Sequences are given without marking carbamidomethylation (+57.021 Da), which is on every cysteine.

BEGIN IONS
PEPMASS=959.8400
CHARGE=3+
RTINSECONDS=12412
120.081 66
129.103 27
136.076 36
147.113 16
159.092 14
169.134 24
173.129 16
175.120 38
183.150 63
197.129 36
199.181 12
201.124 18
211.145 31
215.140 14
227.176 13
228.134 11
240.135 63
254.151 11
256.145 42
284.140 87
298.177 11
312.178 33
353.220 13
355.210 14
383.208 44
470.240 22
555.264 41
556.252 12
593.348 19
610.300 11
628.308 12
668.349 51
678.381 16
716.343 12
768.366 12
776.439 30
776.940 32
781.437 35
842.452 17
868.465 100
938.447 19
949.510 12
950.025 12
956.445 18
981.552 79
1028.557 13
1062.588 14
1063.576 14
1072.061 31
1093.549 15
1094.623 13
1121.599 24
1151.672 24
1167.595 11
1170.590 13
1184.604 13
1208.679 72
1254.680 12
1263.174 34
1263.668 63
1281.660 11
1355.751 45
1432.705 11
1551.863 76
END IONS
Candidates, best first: {"[Carbamyl]-VPIPWVSGTSASTPVFGGILSLINEHR": "90%"}
Matched intensity: 81% | Backbone bonds with an ion: 18 of 26 | Protein match: Tripeptidyl-peptidase 1 (TPP1, O14773) | Order taken from the database: V1-P2, P4-W5, G8-T9, S10-T13, P14-V15, N24-E25
Ion assignments: 120.081 = imm. F, 159.092 = imm. W, 169.134 = internal PV-CO, 173.129 = internal LS-CO, 175.120 = y1, 183.150 = internal PI-CO, 197.129 = internal PV, 199.181 = internal IL-CO, 201.124 = internal LS, 211.145 = internal PI, 227.176 = internal IL, 228.134 = internal IN, 240.135 = b2, 256.145 = internal PW-CO, 284.140 = internal PW, 298.177 = internal TPV, 312.178 = y2, 353.220 = b3, 383.208 = internal PWV, 470.240 = internal PWVS, 555.264 = y4, 593.348 = internal PIPWV, 628.308 = internal PWVSGT, 668.349 = y5, 678.381 = y12++, 776.439 = y14++, 776.940 = y14++ 13C, 781.437 = y6, 868.465 = y7, 949.510 = y18++, 981.552 = y8, 1028.557 = y20++, 1072.061 = y21++, 1094.623 = y9, 1121.599 = y22++, 1151.672 = y10, 1208.679 = y11, 1263.174 = y24++, 1263.668 = y24++ 13C, 1355.751 = y12, 1551.863 = y14

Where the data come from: The sample material stems from Homo sapiens. Recorded for this sample: run type: fraction series; strain: HEK293; material: cells; dose: 250 µg peptide; fraction: 04. The proteins were cleaved with trypsin. Fragmented using HCD.